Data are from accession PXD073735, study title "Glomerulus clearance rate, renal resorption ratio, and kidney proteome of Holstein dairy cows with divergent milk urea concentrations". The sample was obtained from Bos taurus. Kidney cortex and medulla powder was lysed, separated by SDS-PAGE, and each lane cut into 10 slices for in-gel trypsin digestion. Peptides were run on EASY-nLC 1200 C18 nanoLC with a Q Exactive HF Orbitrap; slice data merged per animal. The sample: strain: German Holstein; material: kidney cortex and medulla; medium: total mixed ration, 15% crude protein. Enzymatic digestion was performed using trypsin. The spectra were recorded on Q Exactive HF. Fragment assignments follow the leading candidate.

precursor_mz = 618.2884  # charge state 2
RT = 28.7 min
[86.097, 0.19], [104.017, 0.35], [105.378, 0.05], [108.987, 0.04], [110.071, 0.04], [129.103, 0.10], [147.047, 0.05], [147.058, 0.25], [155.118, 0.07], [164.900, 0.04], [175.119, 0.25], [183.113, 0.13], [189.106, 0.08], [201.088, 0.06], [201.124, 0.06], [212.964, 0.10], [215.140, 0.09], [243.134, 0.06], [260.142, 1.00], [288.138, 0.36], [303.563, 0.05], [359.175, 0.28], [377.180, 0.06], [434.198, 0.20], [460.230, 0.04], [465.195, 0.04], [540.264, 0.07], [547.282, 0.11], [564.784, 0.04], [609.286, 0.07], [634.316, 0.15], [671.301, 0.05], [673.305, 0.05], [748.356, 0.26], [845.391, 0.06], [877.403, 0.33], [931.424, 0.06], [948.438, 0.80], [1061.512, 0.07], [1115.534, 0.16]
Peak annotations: 175.119 y1, 377.180 y3, 434.198 y4, 547.282 y5, 634.316 y6, 748.356 y7, 877.403 y8, 948.438 y9, 1061.512 y10, 288.138 b2, 359.175 b3, 931.424 y9-NH3, 147.058 a1, 260.142 a2, 609.286 parent-H2O^2, 183.113 internal SL-H2O, 201.088 internal AE, 201.124 internal SL, 86.097 imm L/I
ID: C(+71.04)LAENSLGSDR, probability 99%
Modified residues: propionamide on C1; Calculated monoisotopic mass: 1234.5612 Da; Precursor error: +0.8 ppm; Matched intensity: 74%; Cleavages seen: 9 of 10; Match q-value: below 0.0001; Taxon: Bos taurus; Measured neutral mass: 1234.562 Da